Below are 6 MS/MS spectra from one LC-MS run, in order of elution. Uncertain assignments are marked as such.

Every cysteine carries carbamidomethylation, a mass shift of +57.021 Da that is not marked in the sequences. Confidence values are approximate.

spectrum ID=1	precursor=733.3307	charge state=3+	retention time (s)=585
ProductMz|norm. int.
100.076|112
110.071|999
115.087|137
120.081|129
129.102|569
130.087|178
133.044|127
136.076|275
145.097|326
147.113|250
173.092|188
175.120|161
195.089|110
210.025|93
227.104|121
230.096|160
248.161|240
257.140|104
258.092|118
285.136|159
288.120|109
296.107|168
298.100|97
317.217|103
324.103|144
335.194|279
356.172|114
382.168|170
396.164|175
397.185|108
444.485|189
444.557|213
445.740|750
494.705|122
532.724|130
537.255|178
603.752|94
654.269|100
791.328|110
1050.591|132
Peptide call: ATPCHTTGHICYYVSDSTK [good, 85%]
PTMs: only the fixed ones; Elemental formula: C93H140N26O32S2; Precursor error: +6.1 ppm; Intensity explained: 47%; Backbone bonds with an ion: 5 of 18
Interpreted peaks:
Imm-H 110.071
y1-H2O 129.102
y1-NH3 130.087
Imm-C(cam) 133.044
Imm-Y 136.076
a2 145.097
y1 147.113
b2 173.092
y2 248.161
y3 335.194
int. HTTG 397.185
y5 537.255
int. PCHTTG 654.269

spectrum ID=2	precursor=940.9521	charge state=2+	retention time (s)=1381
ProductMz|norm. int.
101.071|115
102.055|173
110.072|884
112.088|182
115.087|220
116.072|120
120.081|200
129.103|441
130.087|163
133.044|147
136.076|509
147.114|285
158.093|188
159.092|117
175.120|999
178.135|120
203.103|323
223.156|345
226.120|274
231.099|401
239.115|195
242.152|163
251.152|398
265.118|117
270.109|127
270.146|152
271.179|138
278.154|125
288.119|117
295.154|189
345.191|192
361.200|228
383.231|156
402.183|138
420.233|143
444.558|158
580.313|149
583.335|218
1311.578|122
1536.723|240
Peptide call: TSRPQLECEAEEYLR [fair, 80%]
Interpreted peaks:
Imm-Q 101.071
Imm-E 102.055
Imm-R-NH3 112.088
Imm-C(cam) 133.044
Imm-Y 136.076
y1-NH3 158.093
y1 175.120
y2-NH3 271.179
b3 345.191
y4 580.313
y10 1311.578
y12 1536.723

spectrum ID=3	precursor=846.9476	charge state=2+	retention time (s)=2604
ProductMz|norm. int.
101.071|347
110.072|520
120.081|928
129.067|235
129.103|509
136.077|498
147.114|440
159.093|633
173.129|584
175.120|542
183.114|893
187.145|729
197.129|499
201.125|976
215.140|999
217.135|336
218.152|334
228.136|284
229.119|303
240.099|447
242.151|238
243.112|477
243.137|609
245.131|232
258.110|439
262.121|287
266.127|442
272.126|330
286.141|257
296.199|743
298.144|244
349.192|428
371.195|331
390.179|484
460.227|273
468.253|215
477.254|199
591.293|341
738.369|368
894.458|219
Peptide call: VTLEQLN(deam)GVFNQMAK [tentative, 60%] or VTLEQLNGVFNQMAK picked at isotope +1 [speculative, 25%]
Deamidation and a 13C precursor both add about 1 Da.
Interpreted peaks (top candidate):
Imm-Q 101.071
Imm-F 120.081
y1-H2O 129.103
y1 147.114
a2 173.129
b2-H2O 183.114
b2 201.125
y2 218.152
int. N(deam)GV 272.126
int. LN(deam)G 286.141
b3-H2O 296.199
y3 349.192
int. LEQ 371.195
int. FNQ 390.179
y4-NH3 460.227
y4 477.254
y5 591.293
y6 738.369
y8 894.458

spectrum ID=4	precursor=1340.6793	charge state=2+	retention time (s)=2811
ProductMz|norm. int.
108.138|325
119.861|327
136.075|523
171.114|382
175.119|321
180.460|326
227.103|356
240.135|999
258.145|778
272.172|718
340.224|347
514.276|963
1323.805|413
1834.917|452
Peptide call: VASVLQEDLYYQLDSLDVDNQPR [tentative, 60%]
Interpreted peaks:
Imm-Y 136.075
b2 171.114
y1 175.119
b3-H2O 240.135
b3 258.145
y2 272.172
y4 514.276

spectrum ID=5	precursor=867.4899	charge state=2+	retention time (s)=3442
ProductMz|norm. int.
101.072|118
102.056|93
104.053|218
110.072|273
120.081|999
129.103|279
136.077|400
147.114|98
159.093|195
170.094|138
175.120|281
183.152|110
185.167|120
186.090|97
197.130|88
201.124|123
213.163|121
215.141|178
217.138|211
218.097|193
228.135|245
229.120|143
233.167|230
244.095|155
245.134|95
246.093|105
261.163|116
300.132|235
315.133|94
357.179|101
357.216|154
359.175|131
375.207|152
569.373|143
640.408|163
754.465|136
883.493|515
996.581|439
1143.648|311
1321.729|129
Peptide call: KLDVLANELFINMLT [good, 90%]
PTMs: none; Elemental formula: C79H132N18O23S; Precursor error: +12.6 ppm; Intensity explained: 44%; Backbone bonds with an ion: 6 of 14; From protein: Fructose-1,6-bisphosphatase (CSKR_102723, A0A8T1LTZ9)
Interpreted peaks:
y1-H2O 102.056
Imm-M 104.053
Imm-F 120.081
y2-H2O 215.141
int. ANE 315.133
int. NEL 357.179
b3 357.216
int. FIN 375.207
b5 569.373
b6 640.408
b8 883.493
b9 996.581
b10 1143.648

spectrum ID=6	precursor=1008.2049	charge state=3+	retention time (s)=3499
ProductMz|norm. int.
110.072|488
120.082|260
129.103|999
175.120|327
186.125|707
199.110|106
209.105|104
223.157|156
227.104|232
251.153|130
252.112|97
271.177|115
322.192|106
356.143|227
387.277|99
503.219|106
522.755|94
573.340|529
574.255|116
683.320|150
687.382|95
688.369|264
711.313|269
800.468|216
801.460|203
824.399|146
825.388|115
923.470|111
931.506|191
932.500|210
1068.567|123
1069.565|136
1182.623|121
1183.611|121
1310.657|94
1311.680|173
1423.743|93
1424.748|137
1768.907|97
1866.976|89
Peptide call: FGKPEEFAHLVETIIQNHMLN(deam)GEVIR [good, 90%]
PTMs: deamidation on N21; Elemental formula: C136H212N36O40S; Precursor error: +18.1 ppm; Intensity explained: 43%; Backbone bonds with an ion: 11 of 25; From protein: 3-hydroxyacyl-CoA dehydrogenase / 3-hydroxy-2-methylbutyryl-CoA dehydrogenase (CLF_111595, G7YLS5)
Interpreted peaks:
Imm-H 110.072
Imm-F 120.082
y1 175.120
y2-NH3 271.177
int. AHL 322.192
y3 387.277
int. PEEF 503.219
y5 573.340
int. PEEFA 574.255
y6 688.369
y7 801.460
y8 932.500
y9 1069.565
y10 1183.611
y11 1311.680
y12 1424.748
y16 1866.976

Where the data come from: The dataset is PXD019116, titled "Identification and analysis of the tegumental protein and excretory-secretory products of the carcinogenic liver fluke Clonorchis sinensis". The study covers Rattus norvegicus and Clonorchis sinensis. Sample conditions: time: adult stage. The peptides result from digestion with trypsin. Recorded on LTQ Orbitrap Elite.